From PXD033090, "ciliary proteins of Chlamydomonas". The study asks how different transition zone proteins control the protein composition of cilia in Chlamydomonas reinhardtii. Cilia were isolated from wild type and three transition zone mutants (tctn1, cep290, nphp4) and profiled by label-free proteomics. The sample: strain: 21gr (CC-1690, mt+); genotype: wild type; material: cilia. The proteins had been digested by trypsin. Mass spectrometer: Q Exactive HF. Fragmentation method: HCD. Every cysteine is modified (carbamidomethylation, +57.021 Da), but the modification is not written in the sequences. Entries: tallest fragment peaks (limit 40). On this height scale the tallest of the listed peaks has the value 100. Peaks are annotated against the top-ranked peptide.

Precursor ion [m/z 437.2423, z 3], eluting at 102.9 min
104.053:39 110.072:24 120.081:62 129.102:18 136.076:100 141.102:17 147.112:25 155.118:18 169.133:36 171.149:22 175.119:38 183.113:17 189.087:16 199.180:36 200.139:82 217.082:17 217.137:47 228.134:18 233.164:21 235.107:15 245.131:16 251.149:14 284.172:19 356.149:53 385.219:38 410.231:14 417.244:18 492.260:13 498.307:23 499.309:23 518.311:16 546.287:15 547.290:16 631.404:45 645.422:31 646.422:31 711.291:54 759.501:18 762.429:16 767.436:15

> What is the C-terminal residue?
Lysine (K)

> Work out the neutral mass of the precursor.
1308.705 Da, from (m/z − 1.00728) × 3.

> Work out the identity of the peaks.
147.11 y1, 284.17 y2, 767.44 y6, 492.26 y8++, 228.13 b2, 129.10 y1-H2O, 200.14 a2, 110.07 immonium H

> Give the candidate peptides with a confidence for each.
1. NIVSELEQLHK (0.99)

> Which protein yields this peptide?
Uncharacterized protein (CHLRE_17g723200v5, A0A2K3CQF5), residues 393 to 403.

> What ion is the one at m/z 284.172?
The peak at m/z 284.172 is the ion y2, which here means the last 2 residues (HK), charge 1+.